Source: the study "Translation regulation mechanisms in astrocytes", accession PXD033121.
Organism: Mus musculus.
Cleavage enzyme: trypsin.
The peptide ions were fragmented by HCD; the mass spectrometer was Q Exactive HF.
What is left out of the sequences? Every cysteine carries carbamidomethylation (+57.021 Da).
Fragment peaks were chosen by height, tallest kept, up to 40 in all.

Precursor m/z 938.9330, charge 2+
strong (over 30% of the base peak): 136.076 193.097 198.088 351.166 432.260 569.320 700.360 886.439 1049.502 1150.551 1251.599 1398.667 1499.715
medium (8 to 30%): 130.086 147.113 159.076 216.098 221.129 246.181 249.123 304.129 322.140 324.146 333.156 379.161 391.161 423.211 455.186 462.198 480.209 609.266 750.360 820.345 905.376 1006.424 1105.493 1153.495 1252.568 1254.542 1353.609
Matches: {"ASGYSFTNYWMHWVK": "75%", "ASGYTFPSYWM[Oxidation]HWVK as its M+1 isotope": "10%"}
The evidence is split between these peptides.
Measured neutral mass: 1875.851 Da
Identified fragments for the first candidate: 147.113 (y1+) | 246.181 (y2+) | 432.260 (y3+) | 569.320 (y4+) | 700.360 (y5+) | 886.439 (y6+) | 1049.502 (y7+) | 159.076 (b2+) | 216.098 (b3+) | 379.161 (b4+) | 130.086 (y1-NH3+) | 198.088 (b3-H2O+) | 351.166 (a4+) | 423.211 (int(HWV)) | 455.186 (int(WMH)) | 136.076 (imm(Y))